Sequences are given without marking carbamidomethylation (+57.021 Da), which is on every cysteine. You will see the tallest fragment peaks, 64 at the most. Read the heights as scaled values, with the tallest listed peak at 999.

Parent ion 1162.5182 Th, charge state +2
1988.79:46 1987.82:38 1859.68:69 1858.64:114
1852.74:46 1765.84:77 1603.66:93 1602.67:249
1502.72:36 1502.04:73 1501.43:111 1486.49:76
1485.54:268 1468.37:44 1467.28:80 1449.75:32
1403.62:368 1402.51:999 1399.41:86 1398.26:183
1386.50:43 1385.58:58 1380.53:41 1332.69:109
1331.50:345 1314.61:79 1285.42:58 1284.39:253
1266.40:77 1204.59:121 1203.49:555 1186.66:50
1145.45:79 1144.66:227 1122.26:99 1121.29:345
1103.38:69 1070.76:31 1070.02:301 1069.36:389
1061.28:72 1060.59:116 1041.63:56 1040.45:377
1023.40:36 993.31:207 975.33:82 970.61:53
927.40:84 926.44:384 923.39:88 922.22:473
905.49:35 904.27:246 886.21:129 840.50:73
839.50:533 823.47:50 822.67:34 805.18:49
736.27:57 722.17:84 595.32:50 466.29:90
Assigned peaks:
ion	m/z
y4	466.29
y5	595.32
b7	722.17
b8-H2O	805.18
y7	839.50
y7 iso1	840.50
b9-H2O	904.27
b9	922.22
b9 iso1	923.39
y8	926.44
y8 iso1	927.40
y17++	970.61
b10-H2O	975.33
b10	993.31
y9-NH3	1023.40
y9	1040.45
y9 iso1	1041.63
y19-H2O++	1060.59
y19++	1069.36
b11-H2O	1103.38
b11	1121.29
b11 iso1	1122.26
y10	1203.49
y10 iso1	1204.59
b12-H2O	1266.40
b12	1284.39
b12 iso1	1285.42
y11-NH3	1314.61
y11	1331.50
y11 iso1	1332.69
b13-H2O	1380.53
y12-NH3	1385.58
y12-NH3 iso1	1386.50
b13	1398.26
b13 iso1	1399.41
y12	1402.51
y12 iso1	1403.62
b14	1485.54
b14 iso1	1486.49
y13	1501.43
y14	1602.67
y14 iso1	1603.66
y15	1765.84
y16	1852.74
b17	1858.64
b17 iso1	1859.68
b18-H2O	1987.82
Peptide matches:
- ADPTSSYTVAQYNSPFEFSGR	99%
Modifications: none
Chemical formula: C103H146N26O36
Precursor error: -7.5 ppm
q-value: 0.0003
Source protein: Heme binding protein 2 (Os01g0210500, A0A8J8XXQ4)
Position in protein: 182-202
Organism: Oryza sativa
Neutral mass: 2323.022 Da

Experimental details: Taxon: Oryza sativa. Tryptic digests of cultured rice cell proteins, optionally fractionated by SCX or IEF; nanoLC-MS/MS on an LTQ Orbitrap hybrid ion trap-orbitrap. Enzyme: trypsin. Mass spectrometer used: LTQ Orbitrap. Fragment m/z values are accurate only to about 0.5.